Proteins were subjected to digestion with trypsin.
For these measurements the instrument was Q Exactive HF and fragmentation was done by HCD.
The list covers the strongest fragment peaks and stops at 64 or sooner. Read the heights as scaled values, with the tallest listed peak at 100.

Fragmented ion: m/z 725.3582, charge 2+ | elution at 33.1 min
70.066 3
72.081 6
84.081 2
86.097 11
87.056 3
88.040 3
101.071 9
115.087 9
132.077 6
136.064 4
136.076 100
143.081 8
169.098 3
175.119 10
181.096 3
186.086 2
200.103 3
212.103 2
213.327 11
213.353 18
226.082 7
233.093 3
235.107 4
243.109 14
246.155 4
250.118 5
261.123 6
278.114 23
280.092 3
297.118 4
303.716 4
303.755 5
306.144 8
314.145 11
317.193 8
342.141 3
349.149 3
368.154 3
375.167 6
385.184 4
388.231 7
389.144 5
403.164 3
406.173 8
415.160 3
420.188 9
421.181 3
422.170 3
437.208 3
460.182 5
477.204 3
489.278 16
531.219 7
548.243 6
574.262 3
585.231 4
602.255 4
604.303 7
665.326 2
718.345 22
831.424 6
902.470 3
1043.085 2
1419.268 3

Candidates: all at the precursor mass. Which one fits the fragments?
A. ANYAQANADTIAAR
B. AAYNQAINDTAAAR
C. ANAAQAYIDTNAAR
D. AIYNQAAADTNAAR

Answer: B
Matched b and y ions: 9 for A, 13 for B, 4 for C and 4 for D.

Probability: 99%
Annotation:
86.097 imm L/I
87.056 imm N
88.040 imm D
101.071 imm Q
115.087 a2
136.076 imm Y
143.081 b2
175.119 y1
200.103 internal QA
235.107 internal AY
243.109 internal NQ
246.155 y2
250.118 internal YN-28
278.114 internal YN
306.144 b3
314.145 internal NQA
317.193 y3
349.149 internal AYN
388.231 y4
403.164 b4-17
406.173 internal YNQ
420.188 b4
489.278 y5
531.219 b5-17
548.243 b5
602.255 b6-17
604.303 y6
718.345 y7
831.424 y8
902.470 y9